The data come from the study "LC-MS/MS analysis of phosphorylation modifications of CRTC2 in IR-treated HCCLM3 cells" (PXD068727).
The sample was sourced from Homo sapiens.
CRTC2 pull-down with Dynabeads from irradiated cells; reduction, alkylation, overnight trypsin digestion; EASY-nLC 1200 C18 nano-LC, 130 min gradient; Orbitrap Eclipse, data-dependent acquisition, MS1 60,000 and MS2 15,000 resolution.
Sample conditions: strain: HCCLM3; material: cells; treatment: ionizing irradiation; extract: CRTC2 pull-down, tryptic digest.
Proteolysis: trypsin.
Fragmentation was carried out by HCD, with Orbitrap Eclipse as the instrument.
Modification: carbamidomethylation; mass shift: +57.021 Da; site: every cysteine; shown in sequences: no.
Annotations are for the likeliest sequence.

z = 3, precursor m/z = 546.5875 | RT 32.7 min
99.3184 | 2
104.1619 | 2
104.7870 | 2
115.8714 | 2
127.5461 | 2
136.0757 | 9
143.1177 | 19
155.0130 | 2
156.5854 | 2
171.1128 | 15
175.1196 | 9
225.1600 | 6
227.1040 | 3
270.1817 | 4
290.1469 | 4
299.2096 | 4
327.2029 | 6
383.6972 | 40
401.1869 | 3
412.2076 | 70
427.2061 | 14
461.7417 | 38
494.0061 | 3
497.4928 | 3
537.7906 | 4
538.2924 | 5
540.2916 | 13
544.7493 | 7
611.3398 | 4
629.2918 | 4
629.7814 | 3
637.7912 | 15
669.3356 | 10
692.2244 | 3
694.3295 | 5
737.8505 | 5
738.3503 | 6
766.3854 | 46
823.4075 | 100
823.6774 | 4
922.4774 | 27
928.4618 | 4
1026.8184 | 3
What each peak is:
ion	m/z
imm. Y	136.08
y1	175.12
y9²⁺	544.75
y5	611.34
y10²⁺	637.79
y11²⁺	694.33
y12²⁺	737.85
y12²⁺ 13C	738.35
y8	928.46
Proposed peptide: YSIWCSTEHGNKR (prob. 99%)
Mods: only the fixed ones
Monoisotopic mass: 1636.7416 Da
Share of listed intensity explained: 12%
Precursor neutral mass: 1636.741 Da